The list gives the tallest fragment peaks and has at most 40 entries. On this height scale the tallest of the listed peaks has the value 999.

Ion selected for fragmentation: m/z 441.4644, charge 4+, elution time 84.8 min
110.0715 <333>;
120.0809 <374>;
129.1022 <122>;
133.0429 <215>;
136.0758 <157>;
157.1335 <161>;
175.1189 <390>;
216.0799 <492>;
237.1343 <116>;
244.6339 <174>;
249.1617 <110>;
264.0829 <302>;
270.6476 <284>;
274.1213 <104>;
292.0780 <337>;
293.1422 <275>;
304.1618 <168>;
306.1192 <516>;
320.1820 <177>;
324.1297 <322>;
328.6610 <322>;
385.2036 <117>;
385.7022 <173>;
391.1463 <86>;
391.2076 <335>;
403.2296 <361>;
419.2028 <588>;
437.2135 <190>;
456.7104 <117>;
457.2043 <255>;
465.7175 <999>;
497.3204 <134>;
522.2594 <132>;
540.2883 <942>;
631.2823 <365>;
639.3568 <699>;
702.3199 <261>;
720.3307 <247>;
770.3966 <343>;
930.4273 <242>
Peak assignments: 110.07 imm(H); 133.04 imm(C(cam)); 175.12 y1; 237.13 VH internal; 264.08 C(cam)M-CO internal; 270.65 y4++; 274.12 IC(cam) internal; 292.08 C(cam)M internal; 304.16 y2; 306.12 b3-H2O; 320.18 y5++; 324.13 b3; 385.70 y6++; 391.15 C(cam)MV internal; 403.23 y3; 419.20 b4-H2O; 437.21 b4; 456.71 y7-H2O++; 457.20 y7-NH3++; 465.72 y7++; 522.26 y8++; 540.29 y4; 631.28 b6-H2O; 639.36 y5; 702.32 b7-H2O; 720.33 b7; 770.40 y6; 930.43 y7
Hits: {"EGHLPDAIC(cam)MVHVER": "very high"}
Modified residues: carbamidomethylation on C9; Molecular formula: C74H119N23O23S2; Cleavages seen: 10 of 14; Protein: Y+L amino acid transporter 1 (Slc7a7, Q9Z1K8); Organism: Mus musculus; Neutral mass: 1761.828 Da; Stretches of unproven order: E1-H3, P5-A7

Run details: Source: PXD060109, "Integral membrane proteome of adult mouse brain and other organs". Organism of origin: Mus musculus. Experimental condition: genotype: wild type; material: intestine; extract: integral membrane fraction (carbonate-extracted); time: adult. Proteins were proteolysed with trypsin.